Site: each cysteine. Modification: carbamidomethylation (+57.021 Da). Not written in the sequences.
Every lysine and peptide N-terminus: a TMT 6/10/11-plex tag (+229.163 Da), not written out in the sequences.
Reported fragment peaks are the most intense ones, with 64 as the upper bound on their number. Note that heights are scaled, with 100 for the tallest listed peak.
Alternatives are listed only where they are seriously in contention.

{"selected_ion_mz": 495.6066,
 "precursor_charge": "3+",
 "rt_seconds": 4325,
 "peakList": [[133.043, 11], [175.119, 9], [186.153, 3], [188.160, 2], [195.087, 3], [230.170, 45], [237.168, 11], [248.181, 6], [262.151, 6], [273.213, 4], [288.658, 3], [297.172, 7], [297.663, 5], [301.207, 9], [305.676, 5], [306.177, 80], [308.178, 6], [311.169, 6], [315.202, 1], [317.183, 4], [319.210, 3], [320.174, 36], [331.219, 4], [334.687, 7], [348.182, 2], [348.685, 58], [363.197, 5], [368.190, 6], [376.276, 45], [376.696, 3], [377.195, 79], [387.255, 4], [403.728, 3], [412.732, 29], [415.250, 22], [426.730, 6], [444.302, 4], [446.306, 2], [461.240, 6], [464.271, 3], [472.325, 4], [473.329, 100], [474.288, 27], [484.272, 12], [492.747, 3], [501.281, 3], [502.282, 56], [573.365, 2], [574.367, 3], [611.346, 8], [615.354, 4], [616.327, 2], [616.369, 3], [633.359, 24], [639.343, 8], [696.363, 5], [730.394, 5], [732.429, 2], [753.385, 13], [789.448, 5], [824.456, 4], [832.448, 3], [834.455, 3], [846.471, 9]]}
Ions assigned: y2 = 473.329 | b6(2+) = 377.195 | b5(2+) = 348.685 | b3 = 502.282 | tag ion = 230.170 | y1 = 376.276 | b4(2+) = 320.174 | a3 = 474.288 | y3 = 633.359 | b2 = 415.250 | b6 = 753.385 | b3-18 = 484.272 | imm(C(cam)) = 133.043 | y2(2+) = 237.168 | y6 = 846.471 | b1 = 301.207 | a4 = 611.346 | b4 = 639.343 | b4-18(2+) = 311.169 | b7(2+) = 426.730 | b6-18(2+) = 368.190 | b5 = 696.363 | y5 = 789.448 | a1 = 273.213 | a2 = 387.255 | y3(2+) = 317.183 | int. HG = 195.087 | y3-17 = 616.327 | y4 = 732.429
Matches:
1) ANSHGGVCPK (prob. 0.99)
Modifications: only the fixed ones; Error: +0.6 ppm; Explained intensity: 72%; Bonds covered: 9 of 9; Observed mass: 1483.798 Da; Order not fixed by the main ion series: none

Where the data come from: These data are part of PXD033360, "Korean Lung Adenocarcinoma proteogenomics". The biological material was derived from Homo sapiens. Sample details: material: lung tissue; clinical group: never-smoker lung adenocarcinoma without EGFR or ALK alteration; extract: tryptic peptides, high-pH reversed-phase fraction, global proteome; fraction: 19. Cleavage enzyme: trypsin. MS instrument: Q Exactive | fragmentation: HCD.